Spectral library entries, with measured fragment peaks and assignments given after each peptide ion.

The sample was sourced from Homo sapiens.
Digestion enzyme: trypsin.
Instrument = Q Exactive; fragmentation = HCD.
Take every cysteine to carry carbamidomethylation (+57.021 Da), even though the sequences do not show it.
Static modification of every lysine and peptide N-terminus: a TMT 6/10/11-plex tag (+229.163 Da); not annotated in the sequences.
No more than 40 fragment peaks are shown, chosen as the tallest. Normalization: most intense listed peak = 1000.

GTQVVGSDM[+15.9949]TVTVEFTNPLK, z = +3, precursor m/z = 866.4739
110.072, 97
120.081, 109 (F immonium)
155.118, 312
173.129, 68 (int(TV-CO))
183.113, 131 (int(TV-H2O))
201.124, 76 (int(TV))
230.170, 601 (intact tag)
248.181, 128
266.150, 86
284.161, 62
293.711, 67 (y3++)
333.705, 77
355.234, 60
376.276, 567 (y1)
473.329, 204
489.361, 143 (y2)
516.299, 233 (b3)
565.307, 146
570.298, 100
579.304, 91
586.414, 1000 (y3)
592.829, 123
614.841, 152
615.366, 427 (b4)
628.838, 71
670.355, 155
679.362, 109
700.457, 245 (y4)
714.435, 325 (b5)
771.457, 102 (b6)
801.506, 214 (y5)
849.490, 56
858.487, 120 (b7)
948.573, 159 (y6)
973.517, 159 (b8)
1056.561, 69 (b9-CH4SO)
1074.565, 895
1077.610, 144 (y7)
1176.673, 58
1277.734, 93 (y9)
Confidence: 90%